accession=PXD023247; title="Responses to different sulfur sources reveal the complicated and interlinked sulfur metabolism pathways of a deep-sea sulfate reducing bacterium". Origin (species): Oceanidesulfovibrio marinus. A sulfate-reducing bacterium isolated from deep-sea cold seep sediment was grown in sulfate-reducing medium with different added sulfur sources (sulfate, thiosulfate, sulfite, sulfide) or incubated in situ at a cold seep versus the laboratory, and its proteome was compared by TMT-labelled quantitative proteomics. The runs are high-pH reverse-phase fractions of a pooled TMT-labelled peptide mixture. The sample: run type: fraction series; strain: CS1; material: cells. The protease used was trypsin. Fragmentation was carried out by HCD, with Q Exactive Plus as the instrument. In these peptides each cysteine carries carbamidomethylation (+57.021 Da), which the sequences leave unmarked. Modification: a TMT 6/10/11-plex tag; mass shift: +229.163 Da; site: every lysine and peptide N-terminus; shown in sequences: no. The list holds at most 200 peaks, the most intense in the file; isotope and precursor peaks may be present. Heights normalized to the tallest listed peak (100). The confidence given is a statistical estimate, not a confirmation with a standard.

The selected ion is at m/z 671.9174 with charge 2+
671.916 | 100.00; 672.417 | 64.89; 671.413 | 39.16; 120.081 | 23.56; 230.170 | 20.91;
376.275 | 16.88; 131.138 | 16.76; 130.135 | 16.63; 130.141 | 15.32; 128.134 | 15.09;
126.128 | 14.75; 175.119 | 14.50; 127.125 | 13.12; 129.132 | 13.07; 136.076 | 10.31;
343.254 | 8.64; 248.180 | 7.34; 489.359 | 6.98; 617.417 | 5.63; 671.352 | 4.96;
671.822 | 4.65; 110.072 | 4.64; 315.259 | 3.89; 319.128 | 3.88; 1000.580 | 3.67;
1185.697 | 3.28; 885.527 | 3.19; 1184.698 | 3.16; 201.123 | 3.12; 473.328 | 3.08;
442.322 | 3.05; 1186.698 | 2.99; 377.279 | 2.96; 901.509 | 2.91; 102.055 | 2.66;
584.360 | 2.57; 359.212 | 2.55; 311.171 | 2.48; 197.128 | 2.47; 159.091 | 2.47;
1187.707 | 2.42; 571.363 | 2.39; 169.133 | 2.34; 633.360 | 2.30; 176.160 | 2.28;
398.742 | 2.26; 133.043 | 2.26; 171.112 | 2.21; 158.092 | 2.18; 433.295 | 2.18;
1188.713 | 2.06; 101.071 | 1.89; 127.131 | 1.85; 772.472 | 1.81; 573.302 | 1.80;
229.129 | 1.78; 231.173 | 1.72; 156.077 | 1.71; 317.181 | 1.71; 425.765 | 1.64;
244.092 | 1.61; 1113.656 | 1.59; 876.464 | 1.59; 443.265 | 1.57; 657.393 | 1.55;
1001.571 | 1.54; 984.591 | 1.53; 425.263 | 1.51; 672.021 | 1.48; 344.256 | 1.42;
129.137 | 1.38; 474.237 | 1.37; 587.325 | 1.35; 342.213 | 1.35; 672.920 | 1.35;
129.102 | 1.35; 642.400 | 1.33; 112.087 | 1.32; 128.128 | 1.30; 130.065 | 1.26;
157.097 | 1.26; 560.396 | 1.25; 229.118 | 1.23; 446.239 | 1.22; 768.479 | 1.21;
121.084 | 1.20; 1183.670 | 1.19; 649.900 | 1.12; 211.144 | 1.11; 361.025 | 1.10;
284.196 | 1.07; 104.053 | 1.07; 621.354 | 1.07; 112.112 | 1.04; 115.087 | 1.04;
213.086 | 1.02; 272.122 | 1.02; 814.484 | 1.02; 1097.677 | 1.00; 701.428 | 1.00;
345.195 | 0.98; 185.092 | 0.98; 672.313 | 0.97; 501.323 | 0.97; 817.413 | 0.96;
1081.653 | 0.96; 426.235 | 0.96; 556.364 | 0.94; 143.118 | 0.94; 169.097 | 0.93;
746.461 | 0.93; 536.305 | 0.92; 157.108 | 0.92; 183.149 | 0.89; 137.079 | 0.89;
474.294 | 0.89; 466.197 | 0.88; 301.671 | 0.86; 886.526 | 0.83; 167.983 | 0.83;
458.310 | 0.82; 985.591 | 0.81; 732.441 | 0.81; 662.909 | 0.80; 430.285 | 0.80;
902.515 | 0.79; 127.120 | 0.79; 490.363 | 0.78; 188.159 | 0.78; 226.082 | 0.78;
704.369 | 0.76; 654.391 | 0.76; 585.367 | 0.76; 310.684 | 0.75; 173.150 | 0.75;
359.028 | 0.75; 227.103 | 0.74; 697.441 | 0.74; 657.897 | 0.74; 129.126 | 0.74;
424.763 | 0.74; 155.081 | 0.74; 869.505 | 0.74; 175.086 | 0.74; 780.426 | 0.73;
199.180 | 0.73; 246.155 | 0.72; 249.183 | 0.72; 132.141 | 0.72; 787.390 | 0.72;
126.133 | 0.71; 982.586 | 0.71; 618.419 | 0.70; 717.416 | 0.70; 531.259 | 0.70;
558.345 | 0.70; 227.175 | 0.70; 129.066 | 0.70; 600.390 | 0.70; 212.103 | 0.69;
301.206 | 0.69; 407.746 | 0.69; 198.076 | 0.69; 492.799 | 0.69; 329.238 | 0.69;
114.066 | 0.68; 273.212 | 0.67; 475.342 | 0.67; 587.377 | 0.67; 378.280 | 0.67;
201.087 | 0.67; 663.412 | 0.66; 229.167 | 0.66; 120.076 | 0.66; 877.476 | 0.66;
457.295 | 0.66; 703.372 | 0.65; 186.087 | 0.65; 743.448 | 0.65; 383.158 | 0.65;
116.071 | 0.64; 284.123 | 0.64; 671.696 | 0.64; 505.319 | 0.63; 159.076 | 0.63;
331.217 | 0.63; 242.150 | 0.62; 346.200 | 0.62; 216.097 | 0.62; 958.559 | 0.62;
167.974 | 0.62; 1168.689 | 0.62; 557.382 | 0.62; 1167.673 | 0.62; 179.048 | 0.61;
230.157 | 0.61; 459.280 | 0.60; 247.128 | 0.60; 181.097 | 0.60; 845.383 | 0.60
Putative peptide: LVEATAAVLAR - very high
Modified residues: only the fixed ones
Error: +1.5 ppm
Matched intensity: 56%
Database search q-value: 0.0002
Source protein: TetR family transcriptional regulator (DQK91_13590, A0A6P1ZF84)
Organism: Oceanidesulfovibrio marinus
Order taken from the database: none
Assigned peaks:
- 102.055: imm E
- 112.087: imm R-NH3
- 126.128: reporter ion
- 126.133: reporter ion
- 127.120: reporter ion
- 127.125: reporter ion
- 127.131: reporter ion
- 128.128: reporter ion
- 128.134: reporter ion
- 129.126: reporter ion
- 129.132: reporter ion
- 129.137: reporter ion
- 130.135: reporter ion
- 130.141: reporter ion
- 131.138: reporter ion
- 132.141: reporter ion iso1
- 157.108: y1-H2O
- 158.092: y1-NH3
- 175.119: y1
- 229.129: y2-NH3
- 230.170: whole tag
- 231.173: whole tag iso1
- 242.150: int(AAV)
- 246.155: y2
- 284.196: int(AVL)
- 315.259: a1
- 342.213: y3-NH3
- 343.254: b1
- 344.256: b1 iso1
- 442.322: b2
- 458.310: y4
- 571.363: b3
- 600.390: y6
- 642.400: b4
- 662.909: prec-H2O^2
- 663.412: prec-H2O^2 iso1
- 671.916: prec^2
- 672.417: prec^2 iso1
- 672.920: prec^2 iso2
- 701.428: y7
- 743.448: b5
- 772.472: y8
- 814.484: b6
- 885.527: b7
- 886.526: b7 iso1
- 901.509: y9
- 902.515: y9 iso1
- 984.591: b8
- 985.591: b8 iso1
- 1000.580: y10
- 1097.677: b9